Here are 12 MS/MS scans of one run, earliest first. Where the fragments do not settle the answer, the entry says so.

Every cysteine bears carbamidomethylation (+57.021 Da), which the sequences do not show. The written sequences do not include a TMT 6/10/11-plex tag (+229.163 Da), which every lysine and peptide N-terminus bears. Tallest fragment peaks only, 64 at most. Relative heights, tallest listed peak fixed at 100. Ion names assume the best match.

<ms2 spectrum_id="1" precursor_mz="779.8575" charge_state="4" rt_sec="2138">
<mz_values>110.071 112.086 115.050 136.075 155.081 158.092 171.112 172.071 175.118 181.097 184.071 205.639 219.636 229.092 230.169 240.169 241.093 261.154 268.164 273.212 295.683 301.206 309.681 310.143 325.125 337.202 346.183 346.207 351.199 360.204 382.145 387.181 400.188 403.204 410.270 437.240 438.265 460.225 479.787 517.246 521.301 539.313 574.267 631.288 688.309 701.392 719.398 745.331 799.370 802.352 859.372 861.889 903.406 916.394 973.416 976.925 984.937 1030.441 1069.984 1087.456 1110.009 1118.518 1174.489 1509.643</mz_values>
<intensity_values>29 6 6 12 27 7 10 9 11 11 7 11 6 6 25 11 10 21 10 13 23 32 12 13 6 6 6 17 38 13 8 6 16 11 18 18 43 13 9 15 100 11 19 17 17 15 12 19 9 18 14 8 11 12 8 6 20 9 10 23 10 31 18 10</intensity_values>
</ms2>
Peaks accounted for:
175.118 y1
346.183 y4
403.204 y5
460.225 y6
517.246 y7
574.267 y8
631.288 y9
688.309 y10
745.331 y11
802.352 y12
859.372 y13
916.394 y14
973.416 y15
1030.441 y16
1087.456 y17
1174.489 y18
1509.643 y21
861.889 y23++
301.206 b1
438.265 b2
219.636 b2++
310.143 b3++
158.092 y1-NH3
521.301 b3-H3PO4
261.154 b3-H3PO4++
309.681 b4-H3PO4++
719.398 b5-H3PO4
799.370 b5-H2O
360.204 b5-H3PO4++
400.188 b5-H2O++
437.240 b7-H3PO4++
273.212 a1
410.270 a2
115.050 int. GG
155.081 int. PG
171.112 int. GI
172.071 int. GGG
229.092 int. GGGG
268.164 int. PGI
110.071 imm. H
112.086 imm. R-NH3
136.075 imm. Y
230.169 cleaved tag
Top hit: AHT(+79.97)PTPGIYM(+15.99)GRPTHSGGGGGGGGGGGGGGGGR, moderate; or AHTPT(+79.97)PGIYM(+15.99)GRPTHSGGGGGGGGGGGGGGGGR, very low
Source protein: Transformer-2 protein homolog alpha (TRA2A, Q13595) | Taxon: Homo sapiens

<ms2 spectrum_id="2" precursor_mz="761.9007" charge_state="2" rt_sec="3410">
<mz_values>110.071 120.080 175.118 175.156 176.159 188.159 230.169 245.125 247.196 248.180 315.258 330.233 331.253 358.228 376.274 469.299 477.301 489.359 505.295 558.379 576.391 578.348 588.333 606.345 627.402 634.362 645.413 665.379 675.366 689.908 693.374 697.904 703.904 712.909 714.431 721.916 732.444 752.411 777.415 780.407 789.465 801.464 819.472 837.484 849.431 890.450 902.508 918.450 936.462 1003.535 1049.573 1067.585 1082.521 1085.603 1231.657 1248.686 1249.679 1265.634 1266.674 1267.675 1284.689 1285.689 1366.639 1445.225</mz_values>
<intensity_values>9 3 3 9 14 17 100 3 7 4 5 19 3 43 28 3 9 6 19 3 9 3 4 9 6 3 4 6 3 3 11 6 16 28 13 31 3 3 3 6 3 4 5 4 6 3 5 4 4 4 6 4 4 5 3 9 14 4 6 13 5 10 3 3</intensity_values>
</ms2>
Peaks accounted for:
376.274 y1
489.359 y2
576.391 y3
358.228 b1
505.295 b2
606.345 b3
693.374 b4
780.407 b5
558.379 y3-H2O
645.413 y4-H3PO4
732.444 y5-H3PO4
819.472 y6-H3PO4
1067.585 y8-H3PO4
588.333 b3-H2O
675.366 b4-H2O
849.431 b6-H3PO4
936.462 b7-H3PO4
330.233 a1
477.301 a2
578.348 a3
665.379 a4
752.411 a5
712.909 p-H3PO4++
120.080 imm. F
230.169 cleaved tag
Top hit: QFTSSS(+79.97)SIK, high
Monoisotopic mass: 1521.7846 Da | Error: +1.5 ppm | Intensity explained: 56% | Source protein: Keratin, type I cytoskeletal 17 (KRT17, Q04695) | Taxon: Homo sapiens

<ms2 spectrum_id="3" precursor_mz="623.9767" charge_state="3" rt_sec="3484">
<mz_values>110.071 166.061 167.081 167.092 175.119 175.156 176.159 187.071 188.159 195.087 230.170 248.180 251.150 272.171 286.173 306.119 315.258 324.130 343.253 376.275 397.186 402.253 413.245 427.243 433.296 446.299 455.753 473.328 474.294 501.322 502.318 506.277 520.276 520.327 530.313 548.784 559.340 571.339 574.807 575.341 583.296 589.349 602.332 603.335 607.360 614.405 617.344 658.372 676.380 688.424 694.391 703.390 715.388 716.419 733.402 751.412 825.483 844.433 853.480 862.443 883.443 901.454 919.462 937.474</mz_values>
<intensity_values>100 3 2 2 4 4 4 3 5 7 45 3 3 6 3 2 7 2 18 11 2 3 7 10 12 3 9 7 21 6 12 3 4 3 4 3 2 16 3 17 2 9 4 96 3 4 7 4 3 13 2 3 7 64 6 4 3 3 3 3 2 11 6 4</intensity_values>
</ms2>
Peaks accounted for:
376.275 y1
433.296 y2
520.327 y3
607.360 y4
343.253 b1
474.294 b2
603.335 b3
716.419 b4
853.480 b5
427.243 b5++
455.753 b6++
520.276 b7++
548.784 b8++
502.318 y3-H2O
589.349 y4-H2O
676.380 y5-H3PO4
733.402 y6-H3PO4
862.443 y7-H3PO4
919.462 y8-H3PO4
583.296 b9-H3PO4++
315.258 a1
446.299 a2
575.341 a3
688.424 a4
825.483 a5
167.092 int. HG-CO
187.071 int. GE
195.087 int. HG
251.150 int. LH
306.119 int. HGE-H2O
324.130 int. HGE
110.071 imm. H
230.170 cleaved tag
Top hit: LMELHGEGS(+79.97)SSGK, high
Monoisotopic mass: 1868.9109 Da | Error: -1.4 ppm | Intensity explained: 78% | Source protein: Small ribosomal subunit protein eS1 (RPS3A, P61247) | Taxon: Homo sapiens

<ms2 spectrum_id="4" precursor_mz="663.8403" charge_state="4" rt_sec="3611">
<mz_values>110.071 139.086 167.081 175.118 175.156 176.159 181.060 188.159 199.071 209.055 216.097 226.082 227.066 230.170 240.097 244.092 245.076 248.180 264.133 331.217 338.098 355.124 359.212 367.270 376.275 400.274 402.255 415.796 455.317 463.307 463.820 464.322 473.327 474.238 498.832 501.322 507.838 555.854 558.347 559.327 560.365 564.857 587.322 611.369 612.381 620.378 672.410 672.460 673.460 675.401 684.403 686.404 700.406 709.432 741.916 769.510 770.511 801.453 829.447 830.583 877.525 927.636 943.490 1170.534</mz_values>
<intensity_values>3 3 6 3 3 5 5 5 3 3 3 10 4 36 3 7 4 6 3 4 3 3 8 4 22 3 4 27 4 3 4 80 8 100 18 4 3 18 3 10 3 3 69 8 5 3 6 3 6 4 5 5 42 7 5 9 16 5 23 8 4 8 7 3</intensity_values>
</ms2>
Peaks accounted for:
376.275 y1
367.270 y2++
830.583 y3
415.796 y3++
927.636 y4
464.322 y4++
359.212 b1
474.238 b2
587.322 b3
700.406 b4
829.447 b5
943.490 b6
498.832 y5-H3PO4++
555.854 y6-H3PO4++
684.403 y8-H3PO4++
741.916 y9-H3PO4++
1170.534 b8-NH3
331.217 a1
559.327 a3
672.410 a4
801.453 a5
216.097 int. EN-CO
226.082 int. EN-H2O
227.066 int. ED-H2O
244.092 int. EN
245.076 int. ED
455.317 int. PK
230.170 cleaved tag
Top hit: EDILENEDEQNS(+79.97)PPKK, very high
Monoisotopic mass: 2651.3300 Da | Error: +0.8 ppm | Intensity explained: 76% | Source protein: Sister chromatid cohesion protein PDS5 homolog B (PDS5B, Q9NTI5) | Taxon: Homo sapiens

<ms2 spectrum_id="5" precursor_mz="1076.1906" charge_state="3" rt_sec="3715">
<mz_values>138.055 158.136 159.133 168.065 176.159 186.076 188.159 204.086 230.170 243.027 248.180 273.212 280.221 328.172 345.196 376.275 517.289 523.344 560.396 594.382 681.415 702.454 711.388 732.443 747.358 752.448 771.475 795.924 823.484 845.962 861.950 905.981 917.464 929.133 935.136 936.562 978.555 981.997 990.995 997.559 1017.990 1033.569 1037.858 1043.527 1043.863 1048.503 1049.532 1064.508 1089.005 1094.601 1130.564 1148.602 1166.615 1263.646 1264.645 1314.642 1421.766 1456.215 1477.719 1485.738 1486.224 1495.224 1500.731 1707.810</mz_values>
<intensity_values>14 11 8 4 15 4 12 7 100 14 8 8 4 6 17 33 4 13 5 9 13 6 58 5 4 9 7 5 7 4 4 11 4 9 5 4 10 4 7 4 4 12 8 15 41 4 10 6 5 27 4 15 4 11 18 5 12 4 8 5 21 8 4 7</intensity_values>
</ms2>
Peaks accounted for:
376.275 y1
523.344 y2
594.382 y3
681.415 y4
752.448 y5
823.484 y6
997.559 y8
1094.601 y9
1421.766 y12
711.388 y12++
861.950 y15++
990.995 y17++
1048.503 y18++
345.196 b1
702.454 b2
917.464 y16-H2O++
981.997 y17-H2O++
771.475 b3-H3PO4
1033.569 b5-H3PO4
517.289 b5-H3PO4++
1148.602 b6-H3PO4
747.358 b9-H3PO4++
1707.810 b11-H3PO4
1017.990 b14-H3PO4++
1043.527 p-H3PO4+++
328.172 int. GNR
230.170 cleaved tag
1043.863 p-H3PO4+++ iso1
Top hit: DKS(+79.97)FDDEESVDGNRPSSAASAFK, very high
Monoisotopic mass: 3225.5436 Da | Error: +2.0 ppm | Intensity explained: 61% | Source protein: CLIP-associating protein 2 (CLASP2, O75122) | Taxon: Homo sapiens

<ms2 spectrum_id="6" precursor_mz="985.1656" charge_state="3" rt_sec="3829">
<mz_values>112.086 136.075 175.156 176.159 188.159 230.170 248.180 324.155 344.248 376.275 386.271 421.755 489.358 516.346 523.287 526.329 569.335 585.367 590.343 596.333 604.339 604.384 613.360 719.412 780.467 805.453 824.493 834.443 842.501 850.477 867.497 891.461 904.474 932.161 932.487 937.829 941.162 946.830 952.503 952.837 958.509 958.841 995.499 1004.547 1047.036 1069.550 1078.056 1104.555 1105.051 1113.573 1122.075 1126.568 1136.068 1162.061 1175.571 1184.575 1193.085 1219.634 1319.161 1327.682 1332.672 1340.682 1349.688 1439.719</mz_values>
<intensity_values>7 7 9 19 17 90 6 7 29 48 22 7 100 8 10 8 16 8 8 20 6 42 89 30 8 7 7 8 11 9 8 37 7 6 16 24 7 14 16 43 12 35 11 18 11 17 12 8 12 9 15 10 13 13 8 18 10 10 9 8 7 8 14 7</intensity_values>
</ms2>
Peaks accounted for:
376.275 y1
489.358 y2
604.384 y3
719.412 y4
834.443 y5
891.461 y6
1004.547 y7
1162.061 y19++
386.271 b1
604.339 b9++
526.329 b3-H2O
613.360 b4-H2O
867.497 b6-NH3
1126.568 b20-H3PO4++
516.346 a3
952.503 p-H3PO4+++
324.155 int. PPE
112.086 imm. R-NH3
136.075 imm. Y
230.170 cleaved tag
952.837 p-H3PO4+++ iso1
Top hit: RGTSPRPPEGGLGYS(+79.97)QLGDDDLK, low; or RGTS(+79.97)PRPPEGGLGYSQLGDDDLK, low

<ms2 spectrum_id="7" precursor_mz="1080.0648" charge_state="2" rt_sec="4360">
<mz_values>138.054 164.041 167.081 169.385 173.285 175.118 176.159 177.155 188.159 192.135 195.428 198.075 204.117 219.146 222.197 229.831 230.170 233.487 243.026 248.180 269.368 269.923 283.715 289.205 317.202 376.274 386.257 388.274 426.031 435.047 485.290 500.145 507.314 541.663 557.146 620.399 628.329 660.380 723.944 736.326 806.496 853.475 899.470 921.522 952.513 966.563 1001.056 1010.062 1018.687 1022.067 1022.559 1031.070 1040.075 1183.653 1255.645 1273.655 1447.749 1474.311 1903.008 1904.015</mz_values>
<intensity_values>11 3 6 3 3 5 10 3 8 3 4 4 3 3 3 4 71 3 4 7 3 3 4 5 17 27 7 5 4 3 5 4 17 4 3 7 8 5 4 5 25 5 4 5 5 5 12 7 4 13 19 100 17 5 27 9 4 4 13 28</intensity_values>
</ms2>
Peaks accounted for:
376.274 y1
507.314 y2
620.399 y3
806.496 y5
921.522 y6
660.380 y9++
317.202 b1
485.290 b3-H3PO4
1255.645 b9-H3PO4
628.329 b9-H3PO4++
289.205 a1
388.274 a2
1031.070 p-H3PO4++
230.170 cleaved tag
Top hit: SVS(+79.97)QERLEDSVLMK, very high
Monoisotopic mass: 2158.1111 Da | Error: +1.8 ppm | Intensity explained: 53% | Source protein: Rho GTPase-activating protein 21 (ARHGAP21, Q5T5U3) | Taxon: Homo sapiens

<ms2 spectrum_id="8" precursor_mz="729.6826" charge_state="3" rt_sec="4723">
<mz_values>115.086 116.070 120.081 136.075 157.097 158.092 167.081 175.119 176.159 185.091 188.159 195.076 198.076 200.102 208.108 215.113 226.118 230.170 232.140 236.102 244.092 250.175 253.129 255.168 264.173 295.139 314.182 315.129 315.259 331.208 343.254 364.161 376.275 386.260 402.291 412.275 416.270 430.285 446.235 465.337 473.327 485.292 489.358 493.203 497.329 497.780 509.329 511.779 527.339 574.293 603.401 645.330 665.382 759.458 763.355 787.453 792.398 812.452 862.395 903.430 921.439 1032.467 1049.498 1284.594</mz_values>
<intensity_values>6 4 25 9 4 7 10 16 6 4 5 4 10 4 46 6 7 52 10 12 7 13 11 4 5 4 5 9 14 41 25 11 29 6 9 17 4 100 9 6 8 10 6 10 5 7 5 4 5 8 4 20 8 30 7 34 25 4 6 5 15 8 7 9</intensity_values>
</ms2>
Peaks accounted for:
175.119 y1
232.140 y2
331.208 y3
446.235 y4
574.293 y5
645.330 y6
792.398 y7
921.439 y8
1049.498 y9
343.254 b1
430.285 b2
527.339 b3
787.453 b5
158.092 y1-NH3
215.113 y2-NH3
314.182 y3-NH3
903.430 y8-H2O
1032.467 y9-NH3
412.275 b2-H2O
509.329 b3-H2O
315.259 a1
402.291 a2
759.458 a5
157.097 int. VG
167.081 int. SP-H2O
185.091 int. SP
200.102 int. AQ
226.118 int. PQ
244.092 int. QD
315.129 int. AQD
120.081 imm. F
136.075 imm. Y
230.170 cleaved tag
Top hit: LSPPYSS(+79.97)PQEFAQDVGR, moderate; or LSPPYS(+79.97)SPQEFAQDVGR, very low
Source protein: Transcription intermediary factor 1-beta (TRIM28, Q13263) | Taxon: Homo sapiens

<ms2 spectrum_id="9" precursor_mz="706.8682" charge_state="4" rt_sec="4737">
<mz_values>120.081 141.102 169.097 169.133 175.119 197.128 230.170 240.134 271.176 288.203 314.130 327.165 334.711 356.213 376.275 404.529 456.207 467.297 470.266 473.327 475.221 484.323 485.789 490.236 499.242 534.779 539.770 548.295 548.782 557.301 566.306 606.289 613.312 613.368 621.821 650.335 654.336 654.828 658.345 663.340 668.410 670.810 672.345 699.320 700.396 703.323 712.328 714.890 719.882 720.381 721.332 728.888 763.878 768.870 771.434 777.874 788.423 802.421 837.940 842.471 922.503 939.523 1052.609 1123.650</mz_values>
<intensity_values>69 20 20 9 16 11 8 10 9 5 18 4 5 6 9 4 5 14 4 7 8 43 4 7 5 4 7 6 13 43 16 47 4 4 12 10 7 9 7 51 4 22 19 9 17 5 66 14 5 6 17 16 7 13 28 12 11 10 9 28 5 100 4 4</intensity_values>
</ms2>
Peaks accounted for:
175.119 y1
288.203 y2
484.323 y4
613.368 y5
700.396 y6
771.434 y7
842.471 y8
939.523 y9
470.266 y9++
1052.609 y10
1123.650 y11
499.242 b7++
606.289 b9++
404.529 b9+++
670.810 b10++
721.332 b11++
777.874 b12++
271.176 y2-NH3
467.297 y4-NH3
922.503 y9-NH3
668.410 b4-H3PO4
334.711 b4-H3PO4++
490.236 b7-H2O++
539.770 b8-H2O++
557.301 b9-H3PO4++
621.821 b10-H3PO4++
672.345 b11-H3PO4++
712.328 b11-H2O++
728.888 b12-H3PO4++
768.870 b12-H2O++
802.421 b13-H3PO4++
837.940 b14-H3PO4++
141.102 int. PA-CO
169.097 int. PA
169.133 int. PV-CO
197.128 int. PV
240.134 int. PAA
327.165 int. PAAS
456.207 int. PAASE
120.081 imm. F
230.170 cleaved tag
Top hit: RRGS(+79.97)SGSVDETLFALPAASEPVIR, moderate; or RRGSS(+79.97)GSVDETLFALPAASEPVIR, very low; or RRGSSGS(+79.97)VDETLFALPAASEPVIR, very low
Source protein: Reticulon-4 (RTN4, Q9NQC3) | Taxon: Homo sapiens

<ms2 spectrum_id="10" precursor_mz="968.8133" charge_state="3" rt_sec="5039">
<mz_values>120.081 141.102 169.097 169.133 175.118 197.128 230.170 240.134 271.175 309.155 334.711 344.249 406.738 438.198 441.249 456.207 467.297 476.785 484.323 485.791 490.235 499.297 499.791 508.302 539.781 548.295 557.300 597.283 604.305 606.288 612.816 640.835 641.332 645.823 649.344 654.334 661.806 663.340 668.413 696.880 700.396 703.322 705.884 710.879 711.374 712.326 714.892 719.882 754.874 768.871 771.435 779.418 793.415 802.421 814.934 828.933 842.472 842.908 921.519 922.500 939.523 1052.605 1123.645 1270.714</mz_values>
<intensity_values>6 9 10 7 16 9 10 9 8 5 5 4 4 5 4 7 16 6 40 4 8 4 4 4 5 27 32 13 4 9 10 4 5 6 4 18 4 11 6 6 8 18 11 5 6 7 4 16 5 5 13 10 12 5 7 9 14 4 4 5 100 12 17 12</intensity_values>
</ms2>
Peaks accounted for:
175.118 y1
484.323 y4
700.396 y6
771.435 y7
842.472 y8
939.523 y9
1052.605 y10
1123.645 y11
1270.714 y12
271.175 y2-NH3
467.297 y4-NH3
921.519 y9-H2O
922.500 y9-NH3
668.413 b4-H3PO4
334.711 b4-H3PO4++
406.738 b6-H3PO4++
490.235 b7-H3PO4++
597.283 b9-H3PO4++
661.806 b10-H3PO4++
712.326 b11-H3PO4++
768.871 b12-H3PO4++
141.102 int. PA-CO
169.097 int. PA
169.133 int. PV-CO
197.128 int. PV
240.134 int. PAA
456.207 int. PAASE
120.081 imm. F
230.170 cleaved tag
Top hit: RRGS(+79.97)SGS(+79.97)VDETLFALPAASEPVIR, low; or RRGS(+79.97)SGSVDET(+79.97)LFALPAASEPVIR, very low; or RRGS(+79.97)S(+79.97)GSVDETLFALPAASEPVIR, very low
Source protein: Reticulon-4 (RTN4, Q9NQC3) | Taxon: Homo sapiens

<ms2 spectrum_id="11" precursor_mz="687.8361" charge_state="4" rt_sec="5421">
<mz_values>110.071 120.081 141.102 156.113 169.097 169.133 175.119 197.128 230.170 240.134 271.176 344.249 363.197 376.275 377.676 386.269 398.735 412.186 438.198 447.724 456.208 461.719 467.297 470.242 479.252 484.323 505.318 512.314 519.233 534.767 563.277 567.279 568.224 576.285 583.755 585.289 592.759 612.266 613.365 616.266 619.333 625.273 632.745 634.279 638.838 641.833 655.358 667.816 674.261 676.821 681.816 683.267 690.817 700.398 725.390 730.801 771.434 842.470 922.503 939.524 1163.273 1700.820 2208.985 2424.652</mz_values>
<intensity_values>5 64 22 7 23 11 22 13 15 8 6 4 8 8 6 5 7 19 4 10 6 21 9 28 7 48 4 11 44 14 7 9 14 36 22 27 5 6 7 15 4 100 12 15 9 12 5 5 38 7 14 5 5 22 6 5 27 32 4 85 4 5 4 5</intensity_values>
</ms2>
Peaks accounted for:
175.119 y1
484.323 y4
613.365 y5
700.398 y6
771.434 y7
842.470 y8
939.524 y9
386.269 b1
377.676 b5++
568.224 b8++
632.745 b9++
683.267 b10++
271.176 y2-NH3
467.297 y4-NH3
922.503 y9-NH3
512.314 b3-H3PO4
412.186 b6-H3PO4++
461.719 b7-H3PO4++
519.233 b8-H3PO4++
583.755 b9-H3PO4++
634.279 b10-H3PO4++
674.261 b10-H2O++
690.817 b11-H3PO4++
730.801 b11-H2O++
141.102 int. PA-CO
169.097 int. PA
169.133 int. PV-CO
197.128 int. PV
240.134 int. PAA
456.208 int. PAASE
120.081 imm. F
230.170 cleaved tag
Top hit: RGS(+79.97)SGS(+79.97)VDETLFALPAASEPVIR, low; or RGSS(+79.97)GS(+79.97)VDETLFALPAASEPVIR, very low; or RGS(+79.97)S(+79.97)GSVDETLFALPAASEPVIR, very low
Source protein: Reticulon-4 (RTN4, Q9NQC3) | Taxon: Homo sapiens

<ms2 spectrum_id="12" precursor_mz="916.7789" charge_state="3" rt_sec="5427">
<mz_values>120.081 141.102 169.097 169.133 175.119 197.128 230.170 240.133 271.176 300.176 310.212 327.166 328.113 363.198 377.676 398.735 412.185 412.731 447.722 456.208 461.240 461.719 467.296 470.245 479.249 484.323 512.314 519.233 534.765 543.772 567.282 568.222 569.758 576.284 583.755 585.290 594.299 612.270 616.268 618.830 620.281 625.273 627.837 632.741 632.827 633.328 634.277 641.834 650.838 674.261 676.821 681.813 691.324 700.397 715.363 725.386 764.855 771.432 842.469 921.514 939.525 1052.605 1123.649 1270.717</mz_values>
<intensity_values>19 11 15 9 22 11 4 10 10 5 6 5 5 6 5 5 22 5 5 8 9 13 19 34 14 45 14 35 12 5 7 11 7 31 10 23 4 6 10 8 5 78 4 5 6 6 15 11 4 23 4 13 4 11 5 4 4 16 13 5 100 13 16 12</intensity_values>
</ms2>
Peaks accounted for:
175.119 y1
484.323 y4
700.397 y6
771.432 y7
842.469 y8
939.525 y9
1052.605 y10
1123.649 y11
1270.717 y12
377.676 b5++
568.222 b8++
632.741 b9++
271.176 y2-NH3
467.296 y4-NH3
412.731 y8-H2O++
921.514 y9-H2O
512.314 b3-H3PO4
300.176 b4-H3PO4++
412.185 b6-H3PO4++
461.719 b7-H3PO4++
519.233 b8-H3PO4++
583.755 b9-H3PO4++
634.277 b10-H3PO4++
674.261 b10-H2O++
141.102 int. PA-CO
169.097 int. PA
169.133 int. PV-CO
197.128 int. PV
240.133 int. PAA
310.212 int. PVI
327.166 int. PAAS
456.208 int. PAASE
120.081 imm. F
230.170 cleaved tag
Top hit: RGS(+79.97)SGS(+79.97)VDETLFALPAASEPVIR, moderate; or RGSS(+79.97)GS(+79.97)VDETLFALPAASEPVIR, very low
Source protein: Reticulon-4 (RTN4, Q9NQC3) | Taxon: Homo sapiens

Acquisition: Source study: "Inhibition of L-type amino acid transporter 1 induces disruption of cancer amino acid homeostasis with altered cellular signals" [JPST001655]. Sampled organism(s): Homo sapiens. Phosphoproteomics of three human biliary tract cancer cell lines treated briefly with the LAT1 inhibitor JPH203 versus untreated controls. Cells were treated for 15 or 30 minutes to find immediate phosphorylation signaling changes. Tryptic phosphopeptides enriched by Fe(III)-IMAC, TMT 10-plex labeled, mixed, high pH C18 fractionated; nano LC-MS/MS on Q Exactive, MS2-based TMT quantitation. Sample conditions: material: biliary tract cancer cells; strain: KKU-213; time: 30 min; extract: Fe(III)-IMAC phosphopeptide enrichment. Cleaved with trypsin. The instrument was Q Exactive.